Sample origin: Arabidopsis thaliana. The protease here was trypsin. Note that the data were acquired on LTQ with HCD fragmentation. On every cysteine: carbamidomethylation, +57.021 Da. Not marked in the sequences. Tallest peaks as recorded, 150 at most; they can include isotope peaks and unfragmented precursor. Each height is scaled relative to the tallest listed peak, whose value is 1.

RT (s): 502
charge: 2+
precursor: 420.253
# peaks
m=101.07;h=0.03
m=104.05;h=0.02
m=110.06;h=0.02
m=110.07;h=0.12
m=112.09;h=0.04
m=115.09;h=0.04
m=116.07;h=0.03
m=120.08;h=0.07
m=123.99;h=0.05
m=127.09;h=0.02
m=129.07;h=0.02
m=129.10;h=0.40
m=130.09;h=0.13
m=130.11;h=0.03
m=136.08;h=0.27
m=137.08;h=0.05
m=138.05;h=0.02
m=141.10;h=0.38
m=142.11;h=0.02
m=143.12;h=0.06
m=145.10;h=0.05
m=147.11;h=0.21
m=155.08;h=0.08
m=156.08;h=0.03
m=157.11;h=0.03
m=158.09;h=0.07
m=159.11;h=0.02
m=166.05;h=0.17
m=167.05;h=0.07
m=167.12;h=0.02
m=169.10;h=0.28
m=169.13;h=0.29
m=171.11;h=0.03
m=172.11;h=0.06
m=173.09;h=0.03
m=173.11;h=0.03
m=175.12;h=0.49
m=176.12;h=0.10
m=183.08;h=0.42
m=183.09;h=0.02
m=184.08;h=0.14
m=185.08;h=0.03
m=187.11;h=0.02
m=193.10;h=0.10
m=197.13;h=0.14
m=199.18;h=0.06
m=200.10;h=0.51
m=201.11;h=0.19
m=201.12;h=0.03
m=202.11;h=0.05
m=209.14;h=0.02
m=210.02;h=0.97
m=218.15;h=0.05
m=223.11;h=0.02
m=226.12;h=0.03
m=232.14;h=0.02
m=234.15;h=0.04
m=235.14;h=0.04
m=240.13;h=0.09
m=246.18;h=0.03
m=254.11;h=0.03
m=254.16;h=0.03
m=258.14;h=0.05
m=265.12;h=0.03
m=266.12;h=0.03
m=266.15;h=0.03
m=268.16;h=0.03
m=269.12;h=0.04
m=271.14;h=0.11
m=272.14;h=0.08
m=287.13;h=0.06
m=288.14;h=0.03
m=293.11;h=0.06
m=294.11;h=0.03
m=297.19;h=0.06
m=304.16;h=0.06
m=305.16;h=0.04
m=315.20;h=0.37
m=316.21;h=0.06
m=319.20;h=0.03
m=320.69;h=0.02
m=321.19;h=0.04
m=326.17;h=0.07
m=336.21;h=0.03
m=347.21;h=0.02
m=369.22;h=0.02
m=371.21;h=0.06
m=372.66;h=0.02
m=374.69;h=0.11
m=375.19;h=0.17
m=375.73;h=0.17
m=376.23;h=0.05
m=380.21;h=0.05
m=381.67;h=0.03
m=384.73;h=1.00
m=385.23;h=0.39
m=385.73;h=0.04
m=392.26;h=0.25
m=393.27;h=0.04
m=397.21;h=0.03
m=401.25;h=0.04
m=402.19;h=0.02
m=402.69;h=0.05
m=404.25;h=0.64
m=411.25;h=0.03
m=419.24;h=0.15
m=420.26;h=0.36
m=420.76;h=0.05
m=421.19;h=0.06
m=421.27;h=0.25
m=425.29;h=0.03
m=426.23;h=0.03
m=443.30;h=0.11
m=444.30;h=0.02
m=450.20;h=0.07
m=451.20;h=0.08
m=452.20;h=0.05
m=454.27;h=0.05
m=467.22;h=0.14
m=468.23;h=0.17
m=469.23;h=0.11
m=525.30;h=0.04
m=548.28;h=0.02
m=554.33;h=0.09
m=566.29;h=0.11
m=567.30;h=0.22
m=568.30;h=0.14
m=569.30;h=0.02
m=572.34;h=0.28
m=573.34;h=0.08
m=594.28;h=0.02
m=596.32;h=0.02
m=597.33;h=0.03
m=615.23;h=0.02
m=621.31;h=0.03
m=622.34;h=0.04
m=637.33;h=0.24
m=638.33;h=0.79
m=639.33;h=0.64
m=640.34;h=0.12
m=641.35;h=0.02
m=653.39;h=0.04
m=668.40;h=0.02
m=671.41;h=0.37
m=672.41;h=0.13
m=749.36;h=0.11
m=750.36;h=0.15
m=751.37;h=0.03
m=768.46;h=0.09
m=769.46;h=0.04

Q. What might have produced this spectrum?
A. APVEKPAK (0.99)

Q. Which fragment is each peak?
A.
y1-H2O 129.10
y1-NH3 130.09
y1-H2O isotope 130.11
a2 141.10
a2 isotope 142.11
y1 147.11
b2 169.10
y2-NH3 201.12
y2 218.15
b3 268.16
y3-H2O 297.19
y3 315.20
y3 isotope 316.21
int. PVE 326.17
y6++ 336.21
y7-H2O++ 375.73
y7++ 384.73
y7++ isotope 385.23
y7++ 2nd isotope 385.73
b4 397.21
precursor-H2O++ 411.25
y4-H2O 425.29
int. EKPA 426.23
y4 443.30
y4 isotope 444.30
b5 525.30
y5-H2O 554.33
y5 572.34
y5 isotope 573.34
y6-H2O 653.39
y6 671.41
y6 isotope 672.41
y7 768.46
y7 isotope 769.46

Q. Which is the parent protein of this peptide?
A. Large ribosomal subunit protein eL6z (RPL6A, Q9FZ76), residues 56 to 63 (shared; other genes: 5).

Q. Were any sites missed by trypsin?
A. Missed sites: 0.